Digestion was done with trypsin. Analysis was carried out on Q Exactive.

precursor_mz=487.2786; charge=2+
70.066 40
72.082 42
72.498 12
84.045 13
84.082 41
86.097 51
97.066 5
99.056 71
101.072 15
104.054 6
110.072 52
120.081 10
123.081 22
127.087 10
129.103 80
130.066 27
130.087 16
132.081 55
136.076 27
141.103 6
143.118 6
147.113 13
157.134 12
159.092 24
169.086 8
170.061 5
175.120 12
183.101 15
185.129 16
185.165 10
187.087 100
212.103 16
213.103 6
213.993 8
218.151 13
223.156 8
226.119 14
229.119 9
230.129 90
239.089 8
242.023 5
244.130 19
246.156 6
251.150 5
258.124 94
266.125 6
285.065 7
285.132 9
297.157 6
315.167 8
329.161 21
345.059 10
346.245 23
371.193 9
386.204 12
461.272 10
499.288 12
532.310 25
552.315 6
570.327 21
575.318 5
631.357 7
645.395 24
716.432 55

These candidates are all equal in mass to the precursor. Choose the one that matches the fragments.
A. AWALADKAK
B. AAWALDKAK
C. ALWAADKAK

AWALADKAK, labeled A.

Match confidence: very strong
What each peak is:
- imm. K-NH3, 84.082
- imm. L/I, 86.097
- y1-H2O, 129.103
- y1-NH3, 130.087
- y1, 147.113
- imm. W, 159.092
- y2, 218.151
- a2, 230.129
- b2, 258.124
- int(ADK), 315.167
- b3, 329.161
- y3, 346.245
- int(ALAD), 371.193
- int(ADKA), 386.204
- y4, 461.272
- y5, 532.310
- y6, 645.395
- y7, 716.432